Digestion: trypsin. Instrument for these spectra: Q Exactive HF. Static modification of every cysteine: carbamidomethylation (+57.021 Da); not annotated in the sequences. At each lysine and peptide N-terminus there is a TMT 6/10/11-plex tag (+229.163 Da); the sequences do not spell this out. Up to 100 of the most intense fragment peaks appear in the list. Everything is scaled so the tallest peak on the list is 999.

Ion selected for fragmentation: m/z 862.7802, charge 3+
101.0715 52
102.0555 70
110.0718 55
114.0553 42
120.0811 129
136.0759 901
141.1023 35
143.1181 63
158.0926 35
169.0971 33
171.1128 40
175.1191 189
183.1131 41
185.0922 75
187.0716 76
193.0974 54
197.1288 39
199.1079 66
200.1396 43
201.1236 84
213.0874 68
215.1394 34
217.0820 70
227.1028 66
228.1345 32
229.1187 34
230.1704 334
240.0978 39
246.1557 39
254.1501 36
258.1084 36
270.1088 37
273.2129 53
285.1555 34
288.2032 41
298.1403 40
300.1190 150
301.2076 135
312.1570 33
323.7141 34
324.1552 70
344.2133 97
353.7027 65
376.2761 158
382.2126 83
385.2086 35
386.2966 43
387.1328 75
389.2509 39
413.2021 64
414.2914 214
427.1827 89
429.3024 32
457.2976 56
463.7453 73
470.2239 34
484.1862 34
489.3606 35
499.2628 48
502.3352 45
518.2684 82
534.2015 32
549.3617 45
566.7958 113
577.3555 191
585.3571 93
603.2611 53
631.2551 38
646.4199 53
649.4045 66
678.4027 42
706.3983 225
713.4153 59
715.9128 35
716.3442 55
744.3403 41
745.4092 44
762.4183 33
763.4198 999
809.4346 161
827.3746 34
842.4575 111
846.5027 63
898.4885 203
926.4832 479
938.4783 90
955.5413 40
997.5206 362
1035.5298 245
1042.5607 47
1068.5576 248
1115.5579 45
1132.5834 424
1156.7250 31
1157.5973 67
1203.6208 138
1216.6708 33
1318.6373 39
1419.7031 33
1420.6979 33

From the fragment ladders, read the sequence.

Neutral mass 2585.319 Da (precursor m/z 862.7802, 3+).

y series, C-terminal residue first, counted from water plus a proton (19.018):
y1 175.1191: +156.1013 = R
y2 288.2032: +113.0841 = L/I
y3 389.2509: +101.0477 = T
y4 502.3352: +113.0843 = L/I
y5 649.4045: +147.0693 = F
y6 809.4346: +160.0301 = C(+57.02)
y7 938.4783: +129.0437 = E
y8 1035.5298: +97.0515 = P
y9 1132.5834: +97.0536 = P
y10 1203.6208: +71.0374 = A
y11 1318.6373: +115.0165 = D
y12 1419.7031: +101.0658 = T
End of the y ladder to MH+: 1166.62 = residues not identified by this step

b-ion ladder, read starting at the N-terminus, from a single proton (1.007):
b1 301.2076: +300.2003 = A with the terminal +229.16
b2 414.2914: +113.0838 = L/I
b3 577.3555: +163.0641 = Y
b4 706.3983: +129.0428 = E
b5 763.4198: +57.0215 = G
b6 926.4832: +163.0634 = Y
b7 997.5206: +71.0374 = A
b8 1068.5576: +71.0370 = A

Given the precursor mass, the b ion at 1068.5576 and the y ion at 1419.7031 break bonds that are 99.07 apart: V

Matched peptide: ALYEGYAAVTDAPPECFLTLR. Calculated mass: 2585.304 Da. The steps do not tell L from I, so the letters chosen there are not shown by the ladders.

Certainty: 0.99
Matched peaks: {"y1+": 175.12, "y2+": 288.20, "y3+": 389.25, "y4+": 502.34, "y5+": 649.40, "y6+": 809.43, "y7+": 938.48, "y8+": 1035.53, "y8++": 518.27, "y9+": 1132.58, "y9++": 566.80, "y10+": 1203.62, "y11+": 1318.64, "y12+": 1419.70, "b1+": 301.21, "b2+": 414.29, "b3+": 577.36, "b4+": 706.40, "b5+": 763.42, "b6+": 926.48, "b7+": 997.52, "b8+": 1068.56, "y1-NH3+": 158.09, "y9-NH3+": 1115.56, "b5-H2O+": 745.41, "a1+": 273.21, "a2+": 386.30, "a3+": 549.36, "a4+": 678.40, "a6+": 898.49, "internal AP-CO": 141.10, "internal AV-CO": 143.12, "internal AP": 169.10, "internal AV": 171.11, "internal VT-H2O": 183.11, "internal EG": 187.07, "internal LT-H2O": 197.13, "internal PE-CO": 199.11, "internal VT": 201.12, "internal LT": 215.14, "internal TD": 217.08, "internal PE": 227.10, "internal PPE": 324.16, "internal PEC": 387.13, "internal PPEC": 484.19, "internal PECF": 534.20, "internal PPECF": 631.26, "internal PPECFL": 744.34, "imm. E": 102.06, "imm. F": 120.08, "imm. Y": 136.08, "intact tag": 230.17, "y12+ isotope": 1420.70}
Probable co-eluting peptide: NLQQEISDLTEQIAEGGKR (3+, m/z 863.14): b2+ 457.30, b3+ 585.36, y4+ 646.42, b4+ 713.42, b5+ 842.46, y6+ 846.50, b6+ 955.54, b8+ 1157.60